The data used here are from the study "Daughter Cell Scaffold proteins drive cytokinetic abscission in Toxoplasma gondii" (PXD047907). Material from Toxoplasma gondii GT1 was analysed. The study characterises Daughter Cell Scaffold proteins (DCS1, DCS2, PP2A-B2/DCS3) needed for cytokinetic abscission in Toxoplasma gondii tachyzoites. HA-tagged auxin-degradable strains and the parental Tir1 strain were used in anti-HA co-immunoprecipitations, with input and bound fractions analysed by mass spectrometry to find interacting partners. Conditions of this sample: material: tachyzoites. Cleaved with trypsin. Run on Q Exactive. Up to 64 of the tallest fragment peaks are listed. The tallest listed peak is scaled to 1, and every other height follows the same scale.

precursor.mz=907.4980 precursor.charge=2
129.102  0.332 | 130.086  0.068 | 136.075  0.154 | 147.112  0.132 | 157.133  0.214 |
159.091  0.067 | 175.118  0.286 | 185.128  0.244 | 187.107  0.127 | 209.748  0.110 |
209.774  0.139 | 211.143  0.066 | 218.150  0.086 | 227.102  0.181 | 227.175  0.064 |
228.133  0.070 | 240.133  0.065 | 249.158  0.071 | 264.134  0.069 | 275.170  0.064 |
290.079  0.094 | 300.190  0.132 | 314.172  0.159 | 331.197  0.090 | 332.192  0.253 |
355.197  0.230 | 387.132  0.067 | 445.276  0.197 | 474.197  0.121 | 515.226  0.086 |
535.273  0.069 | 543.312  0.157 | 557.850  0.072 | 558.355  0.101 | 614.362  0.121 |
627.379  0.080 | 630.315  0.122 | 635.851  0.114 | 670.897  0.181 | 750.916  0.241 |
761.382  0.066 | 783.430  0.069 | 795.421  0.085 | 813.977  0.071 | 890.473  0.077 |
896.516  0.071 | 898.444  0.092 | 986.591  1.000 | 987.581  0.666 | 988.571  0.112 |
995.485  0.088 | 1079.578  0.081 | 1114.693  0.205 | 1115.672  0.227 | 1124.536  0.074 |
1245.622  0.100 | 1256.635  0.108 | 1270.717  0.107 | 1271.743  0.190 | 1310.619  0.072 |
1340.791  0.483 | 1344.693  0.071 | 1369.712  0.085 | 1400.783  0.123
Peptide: ALEC[+57.0215]PEKPFLAILGGAK
Confidence: firm, 99%
Next best: -
Modified residues: carbamidomethylation on C4
Explained intensity: 53%
Protein match: Phosphoglycerate kinase (TGGT1_318230, S7VZ21)
Location: 200-216
Species: Toxoplasma gondii
Measured neutral mass: 1812.981 Da
Residues whose order the peaks leave open: A1-L2, P5-E6, P8-A11
Fragment ions: 129.102 = y1-H2O, 130.086 = y1-NH3, 147.112 = y1, 157.133 = a2, 185.128 = b2, 218.150 = y2, 227.102 = PE internal, 227.175 = IL internal, 228.133 = LGG internal, 275.170 = y3, 290.079 = EC[+57.0215] internal, 314.172 = b3, 332.192 = y4, 355.197 = PEK internal, 387.132 = EC[+57.0215]P internal, 445.276 = y5, 474.197 = b4, 515.226 = C[+57.0215]PEK internal, 557.850 = y11²⁺, 558.355 = y6, 670.897 = y13²⁺, 750.916 = y14²⁺, 986.591 = y10, 1114.693 = y11, 1256.635 = b11, 1340.791 = y13, 1369.712 = b12